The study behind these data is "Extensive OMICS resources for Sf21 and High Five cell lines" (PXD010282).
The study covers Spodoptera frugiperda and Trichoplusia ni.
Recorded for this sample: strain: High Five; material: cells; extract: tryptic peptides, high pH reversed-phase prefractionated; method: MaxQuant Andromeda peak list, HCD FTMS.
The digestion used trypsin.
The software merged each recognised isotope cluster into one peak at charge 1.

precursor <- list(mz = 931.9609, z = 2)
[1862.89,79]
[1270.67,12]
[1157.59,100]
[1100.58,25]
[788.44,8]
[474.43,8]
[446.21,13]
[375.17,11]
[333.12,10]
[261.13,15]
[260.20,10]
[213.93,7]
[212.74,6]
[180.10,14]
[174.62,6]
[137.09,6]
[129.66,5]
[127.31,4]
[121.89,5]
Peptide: LM(+15.99)NAM(+15.99)IGPSQNWLDLK
Certainty: confident
PTMs: oxidation on M2 and oxidation on M5 | Formula: C81H131N21O25S2 | Explained intensity: 59% | Bond coverage: 8 of 15 | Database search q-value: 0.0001 | Residues whose order the peaks leave open: L1-M2, P8-Q10, N11-D14, L15-K16
Fragment annotation:
  260.20 y2
  261.13 b2
  333.12 int M(+15.99)NA
  375.17 b3
  446.21 b4
  788.44 y6
  1100.58 y9
  1157.59 y10
  1270.67 y11